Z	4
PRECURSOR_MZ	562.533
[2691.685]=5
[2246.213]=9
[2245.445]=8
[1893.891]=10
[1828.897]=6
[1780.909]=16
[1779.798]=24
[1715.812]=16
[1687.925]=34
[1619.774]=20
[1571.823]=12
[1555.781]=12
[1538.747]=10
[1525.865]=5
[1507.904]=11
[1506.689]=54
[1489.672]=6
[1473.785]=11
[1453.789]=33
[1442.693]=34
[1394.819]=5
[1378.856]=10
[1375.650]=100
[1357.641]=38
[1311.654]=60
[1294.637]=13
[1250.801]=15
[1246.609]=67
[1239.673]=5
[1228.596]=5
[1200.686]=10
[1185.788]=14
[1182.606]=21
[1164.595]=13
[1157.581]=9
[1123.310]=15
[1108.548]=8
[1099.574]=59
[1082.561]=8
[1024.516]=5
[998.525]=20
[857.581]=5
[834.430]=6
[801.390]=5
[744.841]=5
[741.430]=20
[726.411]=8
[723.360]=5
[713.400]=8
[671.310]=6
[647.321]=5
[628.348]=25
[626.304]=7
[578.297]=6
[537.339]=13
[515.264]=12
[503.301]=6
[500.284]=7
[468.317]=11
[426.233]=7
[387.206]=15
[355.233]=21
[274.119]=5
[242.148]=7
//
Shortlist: {"IQLLC[+57.0215]LMEM[+15.9949]TFTRPANHR": 0.99}
PTMs: carbamidomethylation on C5 and oxidation on M9
Intensity explained: 65%
Backbone bonds with an ion: 10 of 17
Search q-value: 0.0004
Protein: 26S proteasome non-ATPase regulatory subunit 13 (Psmd13, Q9WVJ2)
Location: 272-289
Measured neutral mass: 2246.103 Da
Marked peaks:
- 242.148: b2+
- 274.119: internal LC[+57.0215]
- 355.233: b3+
- 387.206: internal LLC[+57.0215]
- 426.233: y7++
- 468.317: b4+
- 515.264: internal QLLC[+57.0215]
- 628.348: b5+
- 741.430: b6+
- 744.841: y12-H2O++
- 801.390: y13-H2O++
- 834.430: y7-NH3+
- 998.525: y8+
- 1099.574: y9+
- 1182.606: y10-CH4SO+
- 1228.596: y10-H2O+
- 1246.609: y10+
- 1311.654: y11-CH4SO+
- 1357.641: y11-H2O+
- 1375.650: y11+
- 1442.693: y12-CH4SO+
- 1489.672: y12-NH3+
- 1506.689: y12+
- 1555.781: y13-CH4SO+
- 1619.774: y13+
- 1715.812: y14-CH4SO+
- 1779.798: y14+
- 1828.897: y15-CH4SO+

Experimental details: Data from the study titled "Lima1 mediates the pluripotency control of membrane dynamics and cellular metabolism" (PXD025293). The sample under study is from Mus musculus. Sample conditions: treatment: proximity-dependent biotinylation of Lima1 interactors; extract: anti-biotin antibody enrichment of biotinylated peptides. Enzyme: trypsin. Instrument for these spectra: timsTOF Pro. Fragment peaks have been charge-reduced to 1+ wherever their charge could be determined.